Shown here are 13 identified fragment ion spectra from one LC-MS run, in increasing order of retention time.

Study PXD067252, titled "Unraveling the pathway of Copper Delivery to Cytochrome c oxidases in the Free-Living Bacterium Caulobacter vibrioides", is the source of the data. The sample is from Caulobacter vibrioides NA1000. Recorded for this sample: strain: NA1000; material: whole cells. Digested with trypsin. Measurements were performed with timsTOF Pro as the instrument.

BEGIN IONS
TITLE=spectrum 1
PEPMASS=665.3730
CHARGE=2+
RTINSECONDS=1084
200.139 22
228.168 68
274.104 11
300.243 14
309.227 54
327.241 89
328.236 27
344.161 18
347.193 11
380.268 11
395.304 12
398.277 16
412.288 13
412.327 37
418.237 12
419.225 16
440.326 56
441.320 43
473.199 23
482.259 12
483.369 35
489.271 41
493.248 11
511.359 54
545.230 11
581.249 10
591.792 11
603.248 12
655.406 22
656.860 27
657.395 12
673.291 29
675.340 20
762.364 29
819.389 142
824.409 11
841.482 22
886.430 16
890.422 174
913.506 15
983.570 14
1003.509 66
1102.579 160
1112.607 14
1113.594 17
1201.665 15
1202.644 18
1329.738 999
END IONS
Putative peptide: KVVIAGSGEAAEAK, probability 99%
Precursor mass error: +1.1 ppm
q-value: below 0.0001
Taxon: Caulobacter vibrioides
Explained peaks:
y2-H2O: 200.139
b2: 228.168
internal-SGE: 274.104
b3-H2O: 309.227
b3: 327.241
y3: 347.193
a4: 412.327
y4: 418.237
b4: 440.326
a5: 483.369
y5: 489.271
y11-H2O^2: 493.248
b5: 511.359
b7: 655.406
prec-NH3^2: 656.860
y7: 675.340
y8: 762.364
y9: 819.389
b9: 841.482
y10: 890.422
b11: 983.570
y11: 1003.509
y12: 1102.579
b12: 1112.607
y13: 1201.665
prec: 1329.738

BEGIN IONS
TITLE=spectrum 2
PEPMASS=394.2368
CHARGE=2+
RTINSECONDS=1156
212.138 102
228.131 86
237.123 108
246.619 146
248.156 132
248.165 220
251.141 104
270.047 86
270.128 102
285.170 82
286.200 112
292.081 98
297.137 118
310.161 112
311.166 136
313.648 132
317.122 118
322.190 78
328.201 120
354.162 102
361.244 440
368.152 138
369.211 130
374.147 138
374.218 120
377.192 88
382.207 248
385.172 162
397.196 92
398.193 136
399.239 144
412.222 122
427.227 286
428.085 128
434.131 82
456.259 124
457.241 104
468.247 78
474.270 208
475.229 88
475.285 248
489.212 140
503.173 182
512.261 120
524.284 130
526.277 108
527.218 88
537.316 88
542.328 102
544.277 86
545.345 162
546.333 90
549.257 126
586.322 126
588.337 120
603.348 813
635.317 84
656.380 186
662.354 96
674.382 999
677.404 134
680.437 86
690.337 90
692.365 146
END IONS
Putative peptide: LAGANLTK, probability 99%
Precursor mass error: -1.1 ppm
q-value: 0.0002
Taxon: Caulobacter vibrioides
Explained peaks:
y2: 248.165
y3: 361.244
b5: 427.227
y4: 475.285
y5: 546.333
y6-NH3: 586.322
y6: 603.348
y7-H2O: 656.380
y7: 674.382

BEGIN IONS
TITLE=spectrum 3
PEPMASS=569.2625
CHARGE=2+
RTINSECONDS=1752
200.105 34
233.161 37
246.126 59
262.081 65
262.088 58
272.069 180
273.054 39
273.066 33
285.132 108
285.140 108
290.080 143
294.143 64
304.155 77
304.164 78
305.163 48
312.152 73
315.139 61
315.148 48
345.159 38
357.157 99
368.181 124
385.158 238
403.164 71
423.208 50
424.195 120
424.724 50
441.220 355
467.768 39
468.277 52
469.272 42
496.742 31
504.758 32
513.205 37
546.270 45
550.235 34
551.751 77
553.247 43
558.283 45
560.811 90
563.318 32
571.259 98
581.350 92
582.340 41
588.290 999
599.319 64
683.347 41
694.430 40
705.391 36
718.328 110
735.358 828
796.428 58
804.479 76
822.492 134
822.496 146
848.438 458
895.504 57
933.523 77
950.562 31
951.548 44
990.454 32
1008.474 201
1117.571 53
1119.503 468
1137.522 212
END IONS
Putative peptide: EC[Carbamidomethyl]LFFHER, probability 99%
Precursor mass error: +2.8 ppm
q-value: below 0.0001
Taxon: Caulobacter vibrioides
Explained peaks:
a2: 262.088
b2-H2O: 272.069
internal-FH: 285.132
b2: 290.080
y2: 304.164
y5^2: 368.181
b3-H2O: 385.158
b3: 403.164
y3-H2O: 423.208
y3-NH3: 424.195
y6^2: 424.724
y3: 441.220
b4: 550.235
y4-NH3: 571.259
y4: 588.290
y5-NH3: 718.328
y5: 735.358
y6: 848.438
y7-H2O: 990.454
y7: 1008.474

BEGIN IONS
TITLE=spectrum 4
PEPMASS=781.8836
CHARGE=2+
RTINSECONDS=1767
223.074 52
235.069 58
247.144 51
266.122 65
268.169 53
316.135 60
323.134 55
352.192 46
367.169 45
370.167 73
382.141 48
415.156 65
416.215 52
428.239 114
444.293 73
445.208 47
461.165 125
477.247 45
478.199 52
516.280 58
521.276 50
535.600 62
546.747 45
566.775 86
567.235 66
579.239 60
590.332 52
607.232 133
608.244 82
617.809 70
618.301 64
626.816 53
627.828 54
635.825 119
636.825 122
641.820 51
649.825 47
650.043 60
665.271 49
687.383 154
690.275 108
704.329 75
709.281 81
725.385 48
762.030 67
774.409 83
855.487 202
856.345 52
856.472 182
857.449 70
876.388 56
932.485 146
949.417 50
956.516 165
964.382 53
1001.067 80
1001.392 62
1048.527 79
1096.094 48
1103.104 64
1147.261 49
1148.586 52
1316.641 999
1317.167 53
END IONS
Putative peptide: YEQGETPAPLC[Carbamidomethyl]VAK, probability 99%
Precursor mass error: +5.1 ppm
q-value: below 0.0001
Taxon: Caulobacter vibrioides
Explained peaks:
y8^2: 428.239
b4-NH3: 461.165
y4: 477.247
b4: 478.199
a5: 579.239
y5: 590.332
b5: 607.232
y12-H2O^2: 626.816
y12^2: 635.825
y6: 687.383
b6-H2O: 690.275
y8: 855.487
b8: 876.388
y9: 956.516
Probably mixed in: FVPATDASSNEGLVR (2+), giving b2 247.144, y4 444.293, b5 516.280, y7 774.409, y13 1316.641

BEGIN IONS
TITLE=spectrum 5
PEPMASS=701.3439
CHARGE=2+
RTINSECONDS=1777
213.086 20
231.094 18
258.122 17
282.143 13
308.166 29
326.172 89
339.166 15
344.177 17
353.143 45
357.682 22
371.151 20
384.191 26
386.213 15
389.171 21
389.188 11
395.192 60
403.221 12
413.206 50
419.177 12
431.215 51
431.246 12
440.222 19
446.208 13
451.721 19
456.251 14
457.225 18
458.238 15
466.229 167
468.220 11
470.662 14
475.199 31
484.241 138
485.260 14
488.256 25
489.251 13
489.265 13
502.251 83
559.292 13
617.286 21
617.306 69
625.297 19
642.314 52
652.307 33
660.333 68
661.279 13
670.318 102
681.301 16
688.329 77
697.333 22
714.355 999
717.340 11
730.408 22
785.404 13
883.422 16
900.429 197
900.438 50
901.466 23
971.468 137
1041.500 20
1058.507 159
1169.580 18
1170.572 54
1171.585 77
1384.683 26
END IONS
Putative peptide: ETLSAWPEQGQR, probability 99%
Precursor mass error: +3.4 ppm
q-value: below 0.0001
Taxon: Caulobacter vibrioides
Explained peaks:
b2-H2O: 213.086
b2: 231.094
internal-AW: 258.122
b3-H2O: 326.172
b3: 344.177
y6^2: 357.682
a4: 403.221
b4-H2O: 413.206
b4: 431.215
internal-LSAW: 458.238
b5-H2O: 484.241
y4: 488.256
b5: 502.251
y5: 617.306
a6: 660.333
b6-H2O: 670.318
b6: 688.329
y6-NH3: 697.333
y6: 714.355
y7-NH3: 883.422
y7: 900.429
y8: 971.468
y9: 1058.507
y10: 1171.585

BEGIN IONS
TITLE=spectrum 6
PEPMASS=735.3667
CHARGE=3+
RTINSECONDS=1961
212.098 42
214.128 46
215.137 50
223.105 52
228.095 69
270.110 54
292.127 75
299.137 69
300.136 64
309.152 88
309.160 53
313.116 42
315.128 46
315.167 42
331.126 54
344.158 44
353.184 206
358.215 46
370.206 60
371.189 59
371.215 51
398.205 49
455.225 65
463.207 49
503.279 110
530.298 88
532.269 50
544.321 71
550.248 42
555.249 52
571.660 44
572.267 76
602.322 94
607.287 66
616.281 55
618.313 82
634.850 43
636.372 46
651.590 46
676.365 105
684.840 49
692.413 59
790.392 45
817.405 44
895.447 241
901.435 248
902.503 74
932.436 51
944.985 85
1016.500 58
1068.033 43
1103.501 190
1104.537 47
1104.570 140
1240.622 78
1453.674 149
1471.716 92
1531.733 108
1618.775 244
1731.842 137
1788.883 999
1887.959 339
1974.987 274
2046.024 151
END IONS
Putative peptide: ASASVGLSYGAHSNLC[Carbamidomethyl]VNQIR, probability 99%
Precursor mass error: -1.0 ppm
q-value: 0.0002
Taxon: Caulobacter vibrioides
Explained peaks:
internal-YGA: 292.127
b4-H2O: 299.137
internal-SNL: 315.167
b5-H2O: 398.205
b6-H2O: 455.225
y4: 530.298
y12^2: 684.840
y7: 902.503
y10: 1240.622
y13: 1531.733
y14: 1618.775
y15: 1731.842
y16: 1788.883
y17: 1887.959
y18: 1974.987
y19: 2046.024

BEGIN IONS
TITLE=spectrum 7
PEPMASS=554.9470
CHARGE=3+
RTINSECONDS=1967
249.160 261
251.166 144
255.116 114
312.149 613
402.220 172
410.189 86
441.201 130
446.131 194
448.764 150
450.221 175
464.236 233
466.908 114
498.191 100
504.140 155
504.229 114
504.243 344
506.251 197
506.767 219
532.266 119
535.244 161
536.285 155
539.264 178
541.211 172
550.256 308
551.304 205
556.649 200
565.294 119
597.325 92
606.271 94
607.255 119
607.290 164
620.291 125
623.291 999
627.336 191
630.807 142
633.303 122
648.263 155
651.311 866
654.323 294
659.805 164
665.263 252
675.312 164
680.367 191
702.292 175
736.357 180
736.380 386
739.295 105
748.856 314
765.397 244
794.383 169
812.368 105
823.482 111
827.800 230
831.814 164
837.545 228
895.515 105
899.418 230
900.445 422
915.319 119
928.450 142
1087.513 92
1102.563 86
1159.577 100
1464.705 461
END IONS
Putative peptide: VRHDDIYLFEEAR, probability 90%
Precursor mass error: +1.8 ppm
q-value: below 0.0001
Taxon: Caulobacter vibrioides
Explained peaks:
b5^2: 312.149
b7^2: 450.221
y7^2: 464.236
y4: 504.243
b8^2: 506.767
b5-NH3: 606.271
b5: 623.291
y5-H2O: 633.303
y5: 651.311
b12-NH3^2: 736.357
b6: 736.380
b9: 1159.577

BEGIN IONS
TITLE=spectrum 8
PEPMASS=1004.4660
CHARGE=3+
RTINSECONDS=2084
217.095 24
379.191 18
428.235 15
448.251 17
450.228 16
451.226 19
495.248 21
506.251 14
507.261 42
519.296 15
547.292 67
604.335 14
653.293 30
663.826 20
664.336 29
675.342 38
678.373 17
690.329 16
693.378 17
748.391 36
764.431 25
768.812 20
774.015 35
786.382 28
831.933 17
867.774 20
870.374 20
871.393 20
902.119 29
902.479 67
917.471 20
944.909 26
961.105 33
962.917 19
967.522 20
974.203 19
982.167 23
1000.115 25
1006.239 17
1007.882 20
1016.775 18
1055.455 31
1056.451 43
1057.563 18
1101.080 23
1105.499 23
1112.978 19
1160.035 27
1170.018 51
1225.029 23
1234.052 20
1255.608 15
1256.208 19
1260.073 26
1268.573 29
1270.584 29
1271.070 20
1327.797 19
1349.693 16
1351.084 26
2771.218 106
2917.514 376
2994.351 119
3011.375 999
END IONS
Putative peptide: LQAYAQQVGQSVFGDNC[Carbamidomethyl]ATC[Carbamidomethyl]HGIGGTGSK, probability 90%
Precursor mass error: +3.3 ppm
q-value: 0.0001
Taxon: Caulobacter vibrioides
Explained peaks:
y6: 506.251
a5: 519.296
b5: 547.292
y13^2: 653.293
b6: 675.342
b7-NH3: 786.382
b8: 902.479
y19^2: 962.917
y21^2: 1055.455
y23-H2O^2: 1160.035
y25-NH3^2: 1260.073
y25^2: 1268.573
prec: 3011.375

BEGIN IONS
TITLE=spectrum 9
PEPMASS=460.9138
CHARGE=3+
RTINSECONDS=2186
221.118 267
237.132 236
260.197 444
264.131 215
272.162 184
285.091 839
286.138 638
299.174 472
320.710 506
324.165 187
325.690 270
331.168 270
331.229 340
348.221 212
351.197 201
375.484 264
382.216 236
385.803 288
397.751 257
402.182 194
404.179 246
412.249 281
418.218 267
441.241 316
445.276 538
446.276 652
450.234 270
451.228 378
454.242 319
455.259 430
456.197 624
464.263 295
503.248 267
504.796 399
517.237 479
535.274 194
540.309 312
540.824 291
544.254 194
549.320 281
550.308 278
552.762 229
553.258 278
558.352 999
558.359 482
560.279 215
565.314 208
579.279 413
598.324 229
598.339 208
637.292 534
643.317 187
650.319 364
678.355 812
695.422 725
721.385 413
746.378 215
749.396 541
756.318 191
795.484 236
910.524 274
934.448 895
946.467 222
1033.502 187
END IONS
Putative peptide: WDAVDVHLNALK, probability 99%
Precursor mass error: -0.1 ppm
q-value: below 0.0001
Taxon: Caulobacter vibrioides
Explained peaks:
y2: 260.197
internal-DAV: 286.138
y3: 331.229
y7^2: 397.751
y4: 445.276
internal-VDVH: 451.228
y8^2: 455.259
internal-VHLN: 464.263
y9^2: 504.796
b9-NH3^2: 517.237
y10^2: 540.309
b10-NH3^2: 552.762
y5: 558.359
y6: 695.422

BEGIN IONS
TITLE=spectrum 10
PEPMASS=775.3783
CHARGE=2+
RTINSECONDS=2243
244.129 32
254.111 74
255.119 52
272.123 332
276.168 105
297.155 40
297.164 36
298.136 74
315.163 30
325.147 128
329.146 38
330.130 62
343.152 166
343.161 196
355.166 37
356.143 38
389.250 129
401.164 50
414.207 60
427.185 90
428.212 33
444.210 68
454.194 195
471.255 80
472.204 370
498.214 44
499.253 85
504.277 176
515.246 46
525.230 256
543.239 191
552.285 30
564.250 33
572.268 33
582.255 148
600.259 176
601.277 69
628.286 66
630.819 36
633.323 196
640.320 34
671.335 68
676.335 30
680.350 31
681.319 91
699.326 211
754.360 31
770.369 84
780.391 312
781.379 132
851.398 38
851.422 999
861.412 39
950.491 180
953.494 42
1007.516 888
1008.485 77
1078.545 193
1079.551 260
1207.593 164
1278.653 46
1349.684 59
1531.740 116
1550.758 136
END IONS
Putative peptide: EAAAEAGVAFEDLTR, probability 99%
Precursor mass error: +0.0 ppm
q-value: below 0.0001
Taxon: Caulobacter vibrioides
Explained peaks:
a3: 244.129
b3-H2O: 254.111
b3: 272.123
y2: 276.168
a4: 315.163
b4-H2O: 325.147
internal-AEAG: 329.146
b4: 343.161
y3: 389.250
a5: 444.210
b5-H2O: 454.194
b5: 472.204
y4: 504.277
a6: 515.246
b6-H2O: 525.230
b6: 543.239
a7: 572.268
b7-H2O: 582.255
b7: 600.259
y12-H2O^2: 630.819
y5: 633.323
a8: 671.335
b8-H2O: 681.319
b8: 699.326
b9: 770.369
y6: 780.391
y7: 851.422
y8: 950.491
y9: 1007.516
y10: 1078.545
y10 iso1: 1079.551
y11: 1207.593
y12: 1278.653
y13: 1349.684

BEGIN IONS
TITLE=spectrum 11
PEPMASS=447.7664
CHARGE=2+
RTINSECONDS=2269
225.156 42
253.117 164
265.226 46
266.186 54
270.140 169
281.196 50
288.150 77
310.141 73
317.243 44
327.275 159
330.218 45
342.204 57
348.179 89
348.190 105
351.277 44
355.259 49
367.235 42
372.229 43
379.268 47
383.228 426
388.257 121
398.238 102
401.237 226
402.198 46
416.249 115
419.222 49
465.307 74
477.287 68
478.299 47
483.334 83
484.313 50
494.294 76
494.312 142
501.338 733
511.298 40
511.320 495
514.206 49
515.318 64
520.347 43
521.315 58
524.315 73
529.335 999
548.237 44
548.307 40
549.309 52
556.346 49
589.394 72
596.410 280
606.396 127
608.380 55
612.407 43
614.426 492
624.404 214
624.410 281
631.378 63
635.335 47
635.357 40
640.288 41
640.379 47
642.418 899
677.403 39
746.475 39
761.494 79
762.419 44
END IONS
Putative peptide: KLSSILFS, probability 90%
Precursor mass error: -4.4 ppm
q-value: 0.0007
Taxon: Caulobacter vibrioides
Explained peaks:
b2-NH3: 225.156
y2: 253.117
y3-H2O: 348.190
a4: 388.257
b4-H2O: 398.238
internal-LSSI: 401.237
b4: 416.249
a5: 501.338
b5-H2O: 511.320
b5: 529.335
y5-H2O: 548.307
a6: 614.426
b6-H2O: 624.410
y6-H2O: 635.335
b6: 642.418

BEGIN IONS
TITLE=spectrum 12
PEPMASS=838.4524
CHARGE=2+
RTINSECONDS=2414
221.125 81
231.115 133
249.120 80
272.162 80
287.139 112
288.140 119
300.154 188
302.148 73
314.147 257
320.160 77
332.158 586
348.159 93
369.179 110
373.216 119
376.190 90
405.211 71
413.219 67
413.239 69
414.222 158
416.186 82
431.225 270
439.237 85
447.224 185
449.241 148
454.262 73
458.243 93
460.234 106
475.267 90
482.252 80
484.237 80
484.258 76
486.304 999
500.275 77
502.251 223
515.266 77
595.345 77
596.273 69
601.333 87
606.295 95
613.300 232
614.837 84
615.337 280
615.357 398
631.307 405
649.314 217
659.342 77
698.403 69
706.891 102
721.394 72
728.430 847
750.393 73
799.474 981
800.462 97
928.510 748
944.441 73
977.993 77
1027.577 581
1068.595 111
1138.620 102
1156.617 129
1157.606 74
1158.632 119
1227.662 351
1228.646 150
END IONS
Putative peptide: FTTVAEVEALEPTIR, probability 99%
Precursor mass error: +4.4 ppm
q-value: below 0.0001
Taxon: Caulobacter vibrioides
Explained peaks:
a2: 221.125
b2-H2O: 231.115
b2: 249.120
internal-TVA: 272.162
internal-VAE: 300.154
b3-H2O: 332.158
internal-VEAL: 413.239
b4-H2O: 431.225
b4: 449.241
y4: 486.304
y5: 615.337
b6-H2O: 631.307
b6: 649.314
y6: 728.430
y7: 799.474
y8: 928.510
y9: 1027.577
y10-H2O: 1138.620
y10: 1156.617
y11: 1227.662

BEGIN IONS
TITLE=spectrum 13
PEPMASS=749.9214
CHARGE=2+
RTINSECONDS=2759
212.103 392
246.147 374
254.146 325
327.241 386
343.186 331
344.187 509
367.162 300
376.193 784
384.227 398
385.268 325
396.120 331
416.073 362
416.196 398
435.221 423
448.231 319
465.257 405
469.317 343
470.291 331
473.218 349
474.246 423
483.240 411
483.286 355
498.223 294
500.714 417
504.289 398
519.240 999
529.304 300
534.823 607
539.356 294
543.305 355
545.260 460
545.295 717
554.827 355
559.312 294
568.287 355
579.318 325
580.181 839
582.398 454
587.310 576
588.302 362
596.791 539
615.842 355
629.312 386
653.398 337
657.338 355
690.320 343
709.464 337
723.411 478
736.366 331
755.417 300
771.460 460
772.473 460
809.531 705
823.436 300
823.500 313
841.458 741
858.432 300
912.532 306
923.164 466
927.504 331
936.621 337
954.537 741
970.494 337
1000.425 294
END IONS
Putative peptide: GMQVGLAALLAVAGVE, probability 90%
Precursor mass error: +3.8 ppm
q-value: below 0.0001
Taxon: Caulobacter vibrioides
Explained peaks:
b4: 416.196
b5: 473.218
y6: 545.295
b6-H2O: 568.287
b7: 657.338
y8: 771.460
b9: 841.458
b10: 954.537